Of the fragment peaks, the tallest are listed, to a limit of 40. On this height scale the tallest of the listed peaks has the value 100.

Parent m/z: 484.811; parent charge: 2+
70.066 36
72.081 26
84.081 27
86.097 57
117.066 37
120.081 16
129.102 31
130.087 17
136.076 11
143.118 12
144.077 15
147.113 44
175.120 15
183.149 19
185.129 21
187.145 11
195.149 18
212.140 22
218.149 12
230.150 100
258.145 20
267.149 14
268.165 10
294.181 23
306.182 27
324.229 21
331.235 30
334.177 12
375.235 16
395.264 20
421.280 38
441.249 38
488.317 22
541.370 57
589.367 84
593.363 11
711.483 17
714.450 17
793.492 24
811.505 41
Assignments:
- y1, 147.113
- y2, 218.149
- y3, 331.235
- y5, 541.370
- y7, 711.483
- b2, 258.145
- y1-H2O, 129.102
- y1-NH3, 130.087
- a1, 117.066
- a2, 230.150
- LA internal, 185.129
- AVP internal, 268.165
- PII internal, 324.229
- PIIA internal, 395.264
- Imm-P, 70.066
- Imm-V, 72.081
- Imm-K-NH3, 84.081
- Imm-L/I, 86.097
ID: (+57.02)-SLAVPIIAK
Confidence in the match: 65%
Neutral mass: 967.607 Da

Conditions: Taxon: Mus musculus. Digested with trypsin. Source instrument: Q Exactive HF.